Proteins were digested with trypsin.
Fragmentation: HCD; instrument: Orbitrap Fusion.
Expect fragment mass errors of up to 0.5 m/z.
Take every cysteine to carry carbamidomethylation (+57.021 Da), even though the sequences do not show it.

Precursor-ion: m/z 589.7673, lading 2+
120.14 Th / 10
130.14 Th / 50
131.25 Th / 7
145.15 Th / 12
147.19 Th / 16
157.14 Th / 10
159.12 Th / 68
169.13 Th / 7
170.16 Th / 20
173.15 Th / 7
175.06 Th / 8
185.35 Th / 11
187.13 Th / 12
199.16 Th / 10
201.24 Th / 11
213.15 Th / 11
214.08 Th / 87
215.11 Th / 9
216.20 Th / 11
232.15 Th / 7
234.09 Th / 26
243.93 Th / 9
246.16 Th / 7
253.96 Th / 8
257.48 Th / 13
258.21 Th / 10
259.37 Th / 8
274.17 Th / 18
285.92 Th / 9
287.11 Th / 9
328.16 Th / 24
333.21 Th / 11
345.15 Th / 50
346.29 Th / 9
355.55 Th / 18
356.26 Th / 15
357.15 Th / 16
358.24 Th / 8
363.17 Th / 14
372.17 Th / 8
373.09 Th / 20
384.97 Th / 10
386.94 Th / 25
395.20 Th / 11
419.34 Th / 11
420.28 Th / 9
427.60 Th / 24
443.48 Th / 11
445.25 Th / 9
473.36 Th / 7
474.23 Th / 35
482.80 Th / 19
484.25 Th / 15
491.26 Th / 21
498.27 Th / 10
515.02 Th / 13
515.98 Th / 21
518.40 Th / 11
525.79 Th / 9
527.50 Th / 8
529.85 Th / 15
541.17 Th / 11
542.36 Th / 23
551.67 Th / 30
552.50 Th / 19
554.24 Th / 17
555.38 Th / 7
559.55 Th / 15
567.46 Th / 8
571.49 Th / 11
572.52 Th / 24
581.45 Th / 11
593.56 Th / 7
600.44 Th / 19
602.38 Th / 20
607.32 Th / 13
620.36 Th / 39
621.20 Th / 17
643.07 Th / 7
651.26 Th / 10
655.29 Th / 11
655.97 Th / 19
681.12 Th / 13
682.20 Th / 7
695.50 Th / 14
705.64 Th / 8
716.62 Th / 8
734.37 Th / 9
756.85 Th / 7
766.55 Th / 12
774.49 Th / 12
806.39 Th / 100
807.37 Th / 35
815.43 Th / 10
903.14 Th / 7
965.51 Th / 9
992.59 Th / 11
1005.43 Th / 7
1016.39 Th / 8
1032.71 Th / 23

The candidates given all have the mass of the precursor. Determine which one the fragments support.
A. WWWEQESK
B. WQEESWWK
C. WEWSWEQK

It is A, WWWEQESK. Matches (b and y ions) = 11 for A, 4 for B and 3 for C.

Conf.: very high
Matched peaks:
130.14: y1-NH3
147.19: y1
234.09: y2
246.16: y4²⁺
345.15: a2
363.17: y3
373.09: b2
473.36: y4-H2O
474.23: y4-NH3
491.26: y4
541.17: b3-H2O
620.36: y5
621.20: y5 iso1
806.39: y6
807.37: y6 iso1
992.59: y7